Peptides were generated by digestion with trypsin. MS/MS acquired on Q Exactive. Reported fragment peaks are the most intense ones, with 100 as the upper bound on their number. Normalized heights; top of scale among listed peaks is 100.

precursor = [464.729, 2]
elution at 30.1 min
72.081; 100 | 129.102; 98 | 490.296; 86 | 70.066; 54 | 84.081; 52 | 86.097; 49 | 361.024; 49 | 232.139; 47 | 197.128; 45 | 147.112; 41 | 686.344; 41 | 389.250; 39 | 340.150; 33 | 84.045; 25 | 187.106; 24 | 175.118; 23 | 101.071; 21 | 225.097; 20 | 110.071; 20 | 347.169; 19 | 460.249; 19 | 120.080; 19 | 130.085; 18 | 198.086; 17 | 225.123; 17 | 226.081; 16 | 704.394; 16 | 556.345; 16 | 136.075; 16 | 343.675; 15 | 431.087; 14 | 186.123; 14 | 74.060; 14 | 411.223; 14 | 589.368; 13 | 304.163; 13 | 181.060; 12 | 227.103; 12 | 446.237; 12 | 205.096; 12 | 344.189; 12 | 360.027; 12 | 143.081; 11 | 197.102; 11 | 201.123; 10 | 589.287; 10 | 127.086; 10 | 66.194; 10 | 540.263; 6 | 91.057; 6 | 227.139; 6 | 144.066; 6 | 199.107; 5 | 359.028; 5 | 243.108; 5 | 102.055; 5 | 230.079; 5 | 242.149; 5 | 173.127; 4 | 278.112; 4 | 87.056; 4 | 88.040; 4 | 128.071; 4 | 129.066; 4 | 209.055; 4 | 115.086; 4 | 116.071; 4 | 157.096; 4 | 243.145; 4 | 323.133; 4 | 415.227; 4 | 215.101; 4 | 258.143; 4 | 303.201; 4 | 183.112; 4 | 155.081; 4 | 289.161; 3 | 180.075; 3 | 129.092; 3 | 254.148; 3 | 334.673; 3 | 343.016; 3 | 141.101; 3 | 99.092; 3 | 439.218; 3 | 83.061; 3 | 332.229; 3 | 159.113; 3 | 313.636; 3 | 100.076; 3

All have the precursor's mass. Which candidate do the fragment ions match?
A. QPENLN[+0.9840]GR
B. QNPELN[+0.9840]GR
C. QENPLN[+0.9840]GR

Result: B, QNPELN[+0.9840]GR.

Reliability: 99%
Annotated peaks: 70.07 Imm-P, 84.05 Imm-E-H2O, 86.10 Imm-L/I, 87.06 Imm-N, 101.07 a1, 102.06 Imm-E, 175.12 y1, 225.10 b2-H2O, 226.08 b2-NH3, 232.14 y2, 243.11 b2, 323.13 b3-NH3, 334.67 y6-H2O²⁺, 343.68 y6²⁺, 347.17 y3, 460.25 y4, 589.29 y5, 686.34 y6